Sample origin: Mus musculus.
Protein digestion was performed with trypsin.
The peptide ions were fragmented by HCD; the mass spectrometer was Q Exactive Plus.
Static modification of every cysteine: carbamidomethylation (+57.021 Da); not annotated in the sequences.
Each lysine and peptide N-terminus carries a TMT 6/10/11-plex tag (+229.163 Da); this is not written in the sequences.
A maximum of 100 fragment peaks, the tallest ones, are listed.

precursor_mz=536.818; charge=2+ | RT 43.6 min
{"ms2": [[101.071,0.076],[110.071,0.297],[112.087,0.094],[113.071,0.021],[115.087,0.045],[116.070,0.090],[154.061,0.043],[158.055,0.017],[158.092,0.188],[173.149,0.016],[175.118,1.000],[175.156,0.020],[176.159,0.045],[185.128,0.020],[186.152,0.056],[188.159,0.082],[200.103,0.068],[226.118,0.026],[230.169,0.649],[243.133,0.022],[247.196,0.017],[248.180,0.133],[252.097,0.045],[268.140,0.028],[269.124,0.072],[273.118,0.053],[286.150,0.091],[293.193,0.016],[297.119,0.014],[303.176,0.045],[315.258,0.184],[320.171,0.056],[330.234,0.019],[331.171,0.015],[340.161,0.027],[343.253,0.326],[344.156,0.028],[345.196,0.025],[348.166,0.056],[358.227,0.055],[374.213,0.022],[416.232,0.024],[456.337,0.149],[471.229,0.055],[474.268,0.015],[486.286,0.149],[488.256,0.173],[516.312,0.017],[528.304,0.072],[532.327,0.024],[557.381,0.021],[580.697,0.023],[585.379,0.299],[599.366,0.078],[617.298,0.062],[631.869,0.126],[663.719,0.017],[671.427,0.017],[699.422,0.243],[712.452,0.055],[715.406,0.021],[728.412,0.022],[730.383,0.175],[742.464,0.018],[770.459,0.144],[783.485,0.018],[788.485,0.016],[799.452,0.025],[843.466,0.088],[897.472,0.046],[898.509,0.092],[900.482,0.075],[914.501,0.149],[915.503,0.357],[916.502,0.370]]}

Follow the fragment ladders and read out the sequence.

The precursor m/z of 536.818 at charge 2+ translates to a neutral mass of 1071.621 Da.

In the y series, reading runs from the C-terminus and begins at water plus a proton (19.018):
y1 175.118: +156.100 = R
y2 303.176: +128.058 = Q
y3 374.213: +71.037 = A
y4 488.256: +114.043 = N
y5 617.298: +129.042 = E
y6 730.383: +113.085 = L/I
Subtract the last y ion from the whole peptide (MH+): 342.25 = L/I with the terminal +229.16

b-ion series, N-terminus onward, starting at 1.007 (a proton):
b1 343.253: +342.246 = L/I with the terminal +229.16
b2 456.337: +113.084 = L/I
b3 585.379: +129.042 = E
b4 699.422: +114.043 = N
b5 770.459: +71.037 = A
b6 898.509: +128.050 = Q
Final b -> MH+ less water: 156.11 = R

So the match is ILENAQR, and its mass works out to 1071.624 Da. Telling L from I takes more than these masses.

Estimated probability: 98%
Fragment annotation: 175.118 y1 | 230.169 cleaved tag | 343.253 b1 | 585.379 b3 | 699.422 b4 | 158.092 y1-NH3 | 315.258 a1 | 730.383 y6 | 488.256 y4 | 456.337 b2 | 770.459 b5 | 112.087 imm(R-NH3) | 898.509 b6 | 286.150 y2-NH3 | 101.071 imm(Q) | 528.304 precursor-NH3²⁺ | 200.103 internal-AQ | 617.298 y5 | 471.229 y4-NH3 | 303.176 y2 | 243.133 internal-LE | 374.213 y3 | 557.381 a3 | 742.464 a5 | 671.427 a4